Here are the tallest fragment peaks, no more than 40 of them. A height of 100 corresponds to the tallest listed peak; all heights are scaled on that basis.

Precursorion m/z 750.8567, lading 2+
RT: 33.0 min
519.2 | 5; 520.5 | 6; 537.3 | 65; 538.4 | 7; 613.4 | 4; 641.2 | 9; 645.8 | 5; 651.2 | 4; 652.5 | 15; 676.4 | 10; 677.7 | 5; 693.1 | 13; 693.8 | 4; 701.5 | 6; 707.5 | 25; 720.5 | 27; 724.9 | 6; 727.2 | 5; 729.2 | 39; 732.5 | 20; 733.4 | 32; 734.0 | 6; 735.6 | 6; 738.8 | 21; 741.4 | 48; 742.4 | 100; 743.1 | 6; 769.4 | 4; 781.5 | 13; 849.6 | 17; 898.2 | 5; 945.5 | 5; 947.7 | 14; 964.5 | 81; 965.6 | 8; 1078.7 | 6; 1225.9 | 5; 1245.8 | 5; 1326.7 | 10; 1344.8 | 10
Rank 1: RVTSFEEDNFTR
Conf.: 0.99
Formula: C64H97N19O23 | Calculated mass: 1499.7005 Da | Precursor error: -1.1 ppm | Matched intensity: 48% | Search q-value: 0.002 | Protein match: U3 small nucleolar ribonucleoprotein protein LCP5 (LCP5, P40079) | Species: Saccharomyces cerevisiae
Fragment matches:
y4: 537.3
y4 iso1: 538.4
b10^2: 613.4
y5: 652.5
b6: 720.5
precursor-H2O^2: 741.4
y6: 781.5
b7: 849.6
b8-NH3: 947.7
b8: 964.5
b8 iso1: 965.6
b9: 1078.7
b11: 1326.7
y11: 1344.8

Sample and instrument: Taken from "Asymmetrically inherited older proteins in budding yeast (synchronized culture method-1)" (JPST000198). Organism: Saccharomyces cerevisiae. Sample details: material: daughter cells; treatment: alpha-factor synchronization; time: one cell cycle after G1 release; fraction: fraction 6. The sample was digested using trypsin. Spectra from LTQ Orbitrap. Expect fragment mass errors of up to 0.5 m/z.